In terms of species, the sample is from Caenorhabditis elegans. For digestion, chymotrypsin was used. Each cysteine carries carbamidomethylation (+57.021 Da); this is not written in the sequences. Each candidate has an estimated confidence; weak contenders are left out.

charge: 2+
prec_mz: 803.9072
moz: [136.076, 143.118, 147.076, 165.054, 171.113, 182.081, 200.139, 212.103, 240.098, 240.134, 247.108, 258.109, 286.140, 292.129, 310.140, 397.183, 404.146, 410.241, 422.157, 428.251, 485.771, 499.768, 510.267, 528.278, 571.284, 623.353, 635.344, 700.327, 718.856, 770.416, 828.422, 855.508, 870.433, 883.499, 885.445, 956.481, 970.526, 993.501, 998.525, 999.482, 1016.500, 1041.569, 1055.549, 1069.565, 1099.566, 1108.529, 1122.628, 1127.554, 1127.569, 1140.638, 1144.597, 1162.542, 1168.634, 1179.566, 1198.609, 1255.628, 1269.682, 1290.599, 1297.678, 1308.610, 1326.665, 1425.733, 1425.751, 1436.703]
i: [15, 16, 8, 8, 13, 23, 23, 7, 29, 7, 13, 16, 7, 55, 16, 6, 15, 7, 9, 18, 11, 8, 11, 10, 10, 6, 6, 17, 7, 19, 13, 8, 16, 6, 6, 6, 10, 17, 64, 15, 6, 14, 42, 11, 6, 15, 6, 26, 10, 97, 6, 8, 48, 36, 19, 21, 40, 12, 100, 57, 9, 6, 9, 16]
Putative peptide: VAKEADRIDGIEQY
Estimated confidence: secure, 99%
Not ruled out: none found
Modifications: none
Calculated mass: 1605.7999 Da
Bonds covered: 12 of 13
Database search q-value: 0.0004
Protein: T-complex protein 1 subunit epsilon (cct-5, P47209)
Residues: 432-445
Species: Caenorhabditis elegans
Specificity: one end was not made by the enzyme
Residues whose order the peaks leave open: V1-A2
Annotation: {"182.081": "y(1)", "310.140": "y(2)", "993.501": "y(8)", "1108.529": "y(9)", "1179.566": "y(10)", "1308.610": "y(11)", "1436.703": "y(12)", "718.856": "y(12)++", "171.113": "b(2)", "428.251": "b(4)", "770.416": "b(7)", "883.499": "b(8)", "998.525": "b(9)", "499.768": "b(9)++", "1055.549": "b(10)", "528.278": "b(10)++", "1168.634": "b(11)", "1297.678": "b(12)", "1425.733": "b(13)", "292.129": "y(2)-H2O", "422.157": "y(3)-NH3", "1162.542": "y(10)-NH3", "1290.599": "y(11)-H2O", "410.241": "b(4)-H2O", "143.118": "a(2)", "855.508": "a(8)", "970.526": "a(9)", "1140.638": "a(11)", "1269.682": "a(12)", "200.139": "internal-AK", "240.098": "internal-EQ-H2O", "258.109": "internal-EQ", "286.140": "internal-IDG", "136.076": "Imm-Y"}